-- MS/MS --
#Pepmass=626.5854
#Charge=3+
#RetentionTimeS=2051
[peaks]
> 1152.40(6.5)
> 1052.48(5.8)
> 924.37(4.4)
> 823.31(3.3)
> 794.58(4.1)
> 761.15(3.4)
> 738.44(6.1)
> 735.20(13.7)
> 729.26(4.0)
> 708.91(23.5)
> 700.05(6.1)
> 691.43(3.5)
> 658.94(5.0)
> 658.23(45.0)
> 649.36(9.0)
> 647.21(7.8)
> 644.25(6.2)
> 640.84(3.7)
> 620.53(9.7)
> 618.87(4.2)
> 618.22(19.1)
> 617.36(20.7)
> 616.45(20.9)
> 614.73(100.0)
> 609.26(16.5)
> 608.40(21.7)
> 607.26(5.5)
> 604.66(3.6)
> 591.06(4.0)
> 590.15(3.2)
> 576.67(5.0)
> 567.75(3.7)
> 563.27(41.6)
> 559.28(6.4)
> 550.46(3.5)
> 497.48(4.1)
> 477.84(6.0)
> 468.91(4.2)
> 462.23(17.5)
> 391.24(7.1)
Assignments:
- 391.24: y3
- 462.23: y4
- 477.84: y8++
- 559.28: y9++
- 563.27: y5
- 567.75: b10-H2O++
- 576.67: b10++
- 607.26: y10-H2O++
- 616.45: y10++
- 620.53: parent-H2O+++
- 647.21: b6
- 649.36: b11-H2O++
- 658.23: b11++
- 708.91: b12++
- 729.26: y12-H2O++
- 735.20: b13-H2O++
- 738.44: y12++
- 761.15: b7
- 823.31: y7-NH3
- 924.37: b8
- 1152.40: b10
Peptide: GDTEDENYNNYTATDR
Probability correct: 99%
Chemical formula: C75H108N22O35; Theoretical neutral mass: 1876.7347 Da; Error: -0.2 ppm; Matched intensity: 51%; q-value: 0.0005; From protein: Ig-like domain (Group 3) (SAMN02745229_03264, A0A1M6C3D4); Position in protein: 573-588; Observed mass: 1876.734 Da; Order taken from the database: G1-E4, D5-E6, T14-R16

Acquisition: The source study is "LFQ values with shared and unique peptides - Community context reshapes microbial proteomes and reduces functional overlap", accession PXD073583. Conditions of this sample: medium: YCFA medium. Digest: trypsin. The spectra were recorded with CID fragmentation. MS2 resolution: low (0.5 m/z tolerance).